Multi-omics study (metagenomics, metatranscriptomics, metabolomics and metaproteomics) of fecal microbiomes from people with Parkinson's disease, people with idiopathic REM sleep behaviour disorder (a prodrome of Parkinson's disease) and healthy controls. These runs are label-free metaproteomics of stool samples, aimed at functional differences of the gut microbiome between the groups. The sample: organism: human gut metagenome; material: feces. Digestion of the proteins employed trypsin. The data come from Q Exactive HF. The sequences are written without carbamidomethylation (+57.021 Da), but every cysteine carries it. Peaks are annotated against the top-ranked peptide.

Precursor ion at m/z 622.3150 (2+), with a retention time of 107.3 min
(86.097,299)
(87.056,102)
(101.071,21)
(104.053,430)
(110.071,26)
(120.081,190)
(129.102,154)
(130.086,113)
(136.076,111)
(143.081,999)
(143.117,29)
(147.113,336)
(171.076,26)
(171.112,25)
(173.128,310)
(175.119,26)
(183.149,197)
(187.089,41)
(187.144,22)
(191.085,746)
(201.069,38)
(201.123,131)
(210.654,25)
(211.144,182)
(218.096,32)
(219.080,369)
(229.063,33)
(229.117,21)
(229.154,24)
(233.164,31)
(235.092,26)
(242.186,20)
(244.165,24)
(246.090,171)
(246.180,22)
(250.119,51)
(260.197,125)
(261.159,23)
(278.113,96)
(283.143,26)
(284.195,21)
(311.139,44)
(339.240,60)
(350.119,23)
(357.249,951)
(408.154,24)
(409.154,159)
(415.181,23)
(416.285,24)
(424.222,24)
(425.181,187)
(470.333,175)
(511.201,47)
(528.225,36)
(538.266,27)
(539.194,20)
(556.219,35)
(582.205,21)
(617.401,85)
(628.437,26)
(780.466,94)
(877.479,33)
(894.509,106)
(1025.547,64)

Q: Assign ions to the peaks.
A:
86.097: imm L/I
87.056: imm N
104.053: imm M
120.081: imm F
129.102: y1-H2O
130.086: y1-NH3
136.076: imm Y
147.113: y1
183.149: internal-LP-CO
191.085: a2
201.069: b2-H2O
211.144: internal-LP
218.096: internal-MN-CO
219.080: b2
233.164: internal-FL-CO
242.186: y2-H2O
246.090: internal-MN
250.119: internal-NY-CO
260.197: y2
261.159: internal-FL
278.113: internal-NY
283.143: internal-YF-CO
311.139: internal-YF
339.240: y3-H2O
350.119: b3
357.249: y3
409.154: internal-MNY
424.222: internal-YFL
425.181: internal-NYF
470.333: y4
538.266: internal-NYFL
556.219: internal-MNYF
617.401: y5
780.466: y6
877.479: y7-NH3
894.509: y7
1025.547: y8

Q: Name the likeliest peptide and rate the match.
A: SMMNYFLPLK
ID confidence: 99%

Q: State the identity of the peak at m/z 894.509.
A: The identity of the m/z 894.509 peak is y7: the last 7 residues (NYFLPLK), charge 1+.

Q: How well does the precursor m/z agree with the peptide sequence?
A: Referenced to the computed m/z of 622.3143, the error is +1.1 ppm.

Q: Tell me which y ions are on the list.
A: y1, y2, y3, y4, y5, y6, y7 and y8.